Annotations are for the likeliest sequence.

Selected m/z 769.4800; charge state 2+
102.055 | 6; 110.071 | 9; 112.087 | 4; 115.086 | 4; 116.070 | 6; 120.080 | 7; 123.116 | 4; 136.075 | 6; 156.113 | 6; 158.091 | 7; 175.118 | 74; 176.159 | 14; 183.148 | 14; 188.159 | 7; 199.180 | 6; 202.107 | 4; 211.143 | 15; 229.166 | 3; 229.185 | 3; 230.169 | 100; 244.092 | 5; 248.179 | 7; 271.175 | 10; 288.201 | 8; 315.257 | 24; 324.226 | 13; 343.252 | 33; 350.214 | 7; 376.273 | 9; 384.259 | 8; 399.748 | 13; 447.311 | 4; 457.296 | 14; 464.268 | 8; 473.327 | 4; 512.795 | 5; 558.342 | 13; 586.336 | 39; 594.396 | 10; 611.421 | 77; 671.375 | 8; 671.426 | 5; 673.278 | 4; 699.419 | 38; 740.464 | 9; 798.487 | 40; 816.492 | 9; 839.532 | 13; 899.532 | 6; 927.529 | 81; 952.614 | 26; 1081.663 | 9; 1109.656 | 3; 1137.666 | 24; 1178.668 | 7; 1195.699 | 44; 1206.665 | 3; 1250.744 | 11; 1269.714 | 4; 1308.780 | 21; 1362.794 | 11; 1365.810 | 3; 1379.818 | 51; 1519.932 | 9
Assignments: E immonium (102.055), R-NH3 immonium (112.087), y1-NH3 (158.091), y1 (175.118), PL-CO internal (183.148), PL internal (211.143), whole tag (230.169), NE internal (244.092), y2-NH3 (271.175), y2 (288.201), a1 (315.257), PLL internal (324.226), b1 (343.252), y3-NH3 (384.259), b2 (457.296), a3 (558.342), b3 (586.336), y5-NH3 (594.396), y5 (611.421), a4 (671.426), b4 (699.419), y6 (740.464), b5 (798.487), y7 (839.532), a6 (899.532), b6 (927.529), y8 (952.614), y9 (1081.663), b8 (1137.666), y10-NH3 (1178.668), y10 (1195.699), b9 (1250.744)
Peptide: [TMT6plex]-LNELVEPLLIR
Probability: 99%
Modifications: a TMT 6/10/11-plex tag on the N-terminus | Formula: C68[13C]4H125N16[15N]O19 | Calculated mass: 1536.9442 Da | Intensity explained: 75% | Cleavages seen: 9 of 10 | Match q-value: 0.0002 | Neutral mass: 1536.945 Da | Residues whose order the peaks leave open: P7-L8

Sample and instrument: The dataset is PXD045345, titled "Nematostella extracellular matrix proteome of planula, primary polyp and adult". The biological material was derived from Nematostella vectensis. Conditions of this sample: material: decellularized mesoglea (extracellular matrix). The proteins were cleaved with trypsin. What were the spectra measured on? Q Exactive.